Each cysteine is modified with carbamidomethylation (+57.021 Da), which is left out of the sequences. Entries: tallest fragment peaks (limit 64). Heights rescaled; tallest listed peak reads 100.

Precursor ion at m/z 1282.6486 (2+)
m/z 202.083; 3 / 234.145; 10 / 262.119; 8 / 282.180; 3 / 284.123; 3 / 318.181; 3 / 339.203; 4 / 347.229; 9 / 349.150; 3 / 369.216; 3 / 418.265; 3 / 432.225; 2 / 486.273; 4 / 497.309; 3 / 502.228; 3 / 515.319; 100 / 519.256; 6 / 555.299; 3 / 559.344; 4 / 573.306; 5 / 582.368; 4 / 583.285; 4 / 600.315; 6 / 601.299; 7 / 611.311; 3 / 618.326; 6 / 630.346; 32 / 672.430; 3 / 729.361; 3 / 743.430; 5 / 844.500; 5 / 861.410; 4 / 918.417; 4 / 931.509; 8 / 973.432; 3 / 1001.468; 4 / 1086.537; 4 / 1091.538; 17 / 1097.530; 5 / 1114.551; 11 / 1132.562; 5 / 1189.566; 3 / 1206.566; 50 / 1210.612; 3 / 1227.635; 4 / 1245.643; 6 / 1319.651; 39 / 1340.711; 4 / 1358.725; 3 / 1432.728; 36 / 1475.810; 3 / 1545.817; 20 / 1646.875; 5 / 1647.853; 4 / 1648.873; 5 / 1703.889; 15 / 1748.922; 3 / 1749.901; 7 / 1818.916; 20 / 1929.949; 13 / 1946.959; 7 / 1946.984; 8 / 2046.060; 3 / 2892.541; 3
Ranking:
#1 GLFNSVQDGTLLIDCSTIDPALSK | 0.99
PTMs: only the fixed ones
Formula: C111H182N28O39S
Theoretical neutral mass: 2563.2840 Da
Mass error: -0.5 ppm
Share of listed intensity explained: 83%
Backbone bonds with an ion: 19 of 23
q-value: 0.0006
Protein: 3-hydroxyisobutyrate dehydrogenase (NEMVEDRAFT_v1g178116, A7RHX8)
Protein positions: 111-134
Organism: Nematostella vectensis
Neutral mass: 2563.283 Da
Stretches of unproven order: G1-F3, S16-T17, S23-K24
Explained peaks: 202.083 is int(NS) | 234.145 is y2 | 262.119 is int(FN) | 282.180 is int(PAL) | 284.123 is int(DPA) | 318.181 is b3 | 347.229 is y3 | 349.150 is int(FNS) | 369.216 is int(PALS) | 418.265 is y4 | 432.225 is b4 | 497.309 is y5-H2O | 502.228 is b5-NH3 | 515.319 is y5 | 519.256 is b5 | 600.315 is b6-H2O | 601.299 is b6-NH3 | 618.326 is b6 | 630.346 is y6 | 729.361 is b7-NH3 | 743.430 is y7 | 861.410 is b8 | 931.509 is y9 | 1001.468 is b10-H2O | 1091.538 is y10 | 1114.551 is b11-H2O | 1132.562 is b11 | 1206.566 is y11 | 1227.635 is b12-H2O | 1245.643 is b12 | 1319.651 is y12 | 1340.711 is b13-H2O | 1358.725 is b13 | 1432.728 is y13 | 1545.817 is y14 | 1646.875 is y15 | 1703.889 is y16 | 1818.916 is y17 | 1929.949 is y18-NH3 | 1946.984 is y18

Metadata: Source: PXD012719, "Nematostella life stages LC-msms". Taxonomy: Nematostella vectensis. Digest: trypsin. Measurements were performed with Q Exactive as the instrument. Peaks come from MaxQuant's processed lists, in which most multiply charged fragments are given as 1+.